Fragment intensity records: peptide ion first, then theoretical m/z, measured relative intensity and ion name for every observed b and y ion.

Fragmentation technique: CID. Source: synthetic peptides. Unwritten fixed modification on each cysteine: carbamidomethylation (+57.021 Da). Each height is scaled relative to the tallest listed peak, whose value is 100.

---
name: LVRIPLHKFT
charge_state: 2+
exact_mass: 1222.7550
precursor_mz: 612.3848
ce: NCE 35
mzs: [213.16,267.13,290.20,323.19,369.26,395.23,415.27,428.26,479.32,482.34,506.31,532.29,552.86,555.84,579.40,645.37,692.48,742.42,829.54,855.51,957.64,1011.61,1104.70,1110.68]
intensities: [1,2,1,1,3,8,12,1,100,6,1,4,89,2,2,1,12,5,30,2,3,1,1,1]
ann: ["b2","y2","b5^2","y5^2","b3","y3","b7^2","y7^2","b8^2","b4","y8^2","y4","b9^2","y9^2","b5","y5","b6","y6","b7","y7","b8","y8","b9","y9"]

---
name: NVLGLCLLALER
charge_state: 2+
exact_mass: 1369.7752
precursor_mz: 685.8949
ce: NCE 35
mzs: [214.12,304.16,327.20,357.73,384.22,417.25,437.74,488.28,494.29,497.31,522.80,579.34,601.37,628.87,657.34,714.45,770.42,874.48,883.51,954.54,987.57,1044.59,1067.63,1157.67,1196.67]
intensities: [7,18,20,1,11,48,1,100,1,24,1,61,23,4,14,17,9,60,46,31,16,80,19,60,12]
ann: ["b2","y2","b3","y6^2","b4","y3","y7^2","y4","y8^2","b5","y9^2","y10^2","y5","y11^2","b6","y6","b7","y7","b8","b9","y8","y9","b10","y10","b11"]

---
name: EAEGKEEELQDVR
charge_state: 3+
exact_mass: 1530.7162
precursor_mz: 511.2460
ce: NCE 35
mzs: [175.12,195.11,201.09,258.13,259.14,274.19,315.68,322.65,330.13,380.20,387.15,387.17,389.21,444.72,451.69,515.25,517.27,572.26,573.29,601.80,629.78,630.36,666.33,679.31,701.84,759.40,773.33,888.44,902.37,1015.46,1017.48]
intensities: [8,1,2,1,18,54,32,1,1,7,1,1,76,16,2,1,100,5,11,35,11,34,13,2,1,5,1,1,2,1,1]
ann: ["y1","y3^2","b2","b5^2","y4^2","y2","y5^2","b6^2","b3","y6^2","b4","b7^2","y3","y7^2","b8^2","b5","y4","b10^2","y9^2","y10^2","b11^2","y5","y11^2","b12^2","y12^2","y6","b7","y7","b8","b9","y8"]